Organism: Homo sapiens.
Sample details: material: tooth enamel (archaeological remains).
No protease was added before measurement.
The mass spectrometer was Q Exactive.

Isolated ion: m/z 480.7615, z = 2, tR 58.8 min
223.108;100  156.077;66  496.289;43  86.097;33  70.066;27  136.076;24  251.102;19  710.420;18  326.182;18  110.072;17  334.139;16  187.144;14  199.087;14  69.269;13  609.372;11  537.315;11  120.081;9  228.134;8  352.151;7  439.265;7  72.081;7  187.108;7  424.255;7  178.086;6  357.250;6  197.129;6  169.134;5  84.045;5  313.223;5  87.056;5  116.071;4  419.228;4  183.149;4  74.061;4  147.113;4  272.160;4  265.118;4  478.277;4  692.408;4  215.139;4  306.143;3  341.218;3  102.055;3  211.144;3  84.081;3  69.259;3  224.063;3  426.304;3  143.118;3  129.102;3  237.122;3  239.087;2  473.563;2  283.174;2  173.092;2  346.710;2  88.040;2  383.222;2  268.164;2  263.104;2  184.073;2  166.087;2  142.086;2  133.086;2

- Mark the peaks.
  y1 +H at 156.077; y3 +GL at 326.182; y4 +L at 439.265; y5 +G at 496.289; y6 +I at 609.372; y7 +T at 710.420; b2 +SY at 251.102; b3 +T at 352.151; y7-H2O at 692.408; y7-H2O++ at 346.710; b3-H2O at 334.139; a2 at 223.108; int. TI-CO at 187.144; int. TI-H2O at 197.129; int. TI at 215.139; int. GLG at 228.134; int. YT-CO at 237.122; int. YT at 265.118; int. TIG at 272.160; int. IGLG at 341.218; Imm-T at 74.061; Imm-L/I at 86.097; Imm-H at 110.072; Imm-Y at 136.076

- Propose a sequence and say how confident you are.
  {"SYTIGLGLH": 0.99}

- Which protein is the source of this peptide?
  Kallikrein-4 (KLK4, Q9Y5K2), residues 76 to 84.

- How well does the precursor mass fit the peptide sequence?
  Using the theoretical m/z of 480.7611, one obtains an error of +0.8 ppm.